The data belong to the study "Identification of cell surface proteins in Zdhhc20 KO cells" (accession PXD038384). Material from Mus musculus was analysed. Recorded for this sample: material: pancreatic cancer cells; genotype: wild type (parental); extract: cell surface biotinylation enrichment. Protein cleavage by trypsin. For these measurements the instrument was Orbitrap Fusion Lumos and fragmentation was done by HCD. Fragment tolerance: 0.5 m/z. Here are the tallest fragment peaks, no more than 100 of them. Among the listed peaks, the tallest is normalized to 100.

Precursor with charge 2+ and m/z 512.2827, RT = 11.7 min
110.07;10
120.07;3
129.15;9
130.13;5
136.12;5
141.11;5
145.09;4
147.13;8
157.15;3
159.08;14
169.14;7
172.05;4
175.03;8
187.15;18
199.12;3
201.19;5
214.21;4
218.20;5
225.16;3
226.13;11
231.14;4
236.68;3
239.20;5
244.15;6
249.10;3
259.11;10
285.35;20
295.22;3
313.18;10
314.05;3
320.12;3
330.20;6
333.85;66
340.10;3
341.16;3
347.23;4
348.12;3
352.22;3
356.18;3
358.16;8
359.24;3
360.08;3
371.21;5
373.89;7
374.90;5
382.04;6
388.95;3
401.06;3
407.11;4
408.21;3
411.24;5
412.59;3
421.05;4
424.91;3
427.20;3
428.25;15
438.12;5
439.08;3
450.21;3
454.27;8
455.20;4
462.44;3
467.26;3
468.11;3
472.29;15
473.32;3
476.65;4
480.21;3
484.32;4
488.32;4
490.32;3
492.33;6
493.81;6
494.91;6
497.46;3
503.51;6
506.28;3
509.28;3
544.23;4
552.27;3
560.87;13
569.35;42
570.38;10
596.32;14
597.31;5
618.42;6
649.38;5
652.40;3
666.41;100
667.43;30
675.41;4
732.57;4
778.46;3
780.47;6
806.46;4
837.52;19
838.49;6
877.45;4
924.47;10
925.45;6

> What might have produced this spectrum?
#1 VSGNPPPSIR, probability 99%

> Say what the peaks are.
- y6, 666.41
- y6++, 333.85
- y5, 569.35
- y6 M+1, 667.43
- y5++, 285.35
- y8, 837.52
- b2, 187.15
- y4, 472.29
- a2, 159.08
- b3-H2O, 226.13
- y9, 924.47
- y5 M+1, 570.38
- y1, 175.03
- y4-H2O, 454.27
- b2-H2O, 169.14
- b3, 244.15
- y8 M+1, 838.49
- y9 M+1, 925.45
- y7, 780.47
- a4, 330.20
- y1-H2O, 157.15
- b4-NH3, 341.16
- y4 M+1, 473.32
- b4-H2O, 340.10

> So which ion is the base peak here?
The peak at m/z 666.41 comes from y6, that is, the last 6 residues (PPPSIR), charge 1+.

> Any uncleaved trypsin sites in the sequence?
Count: 0.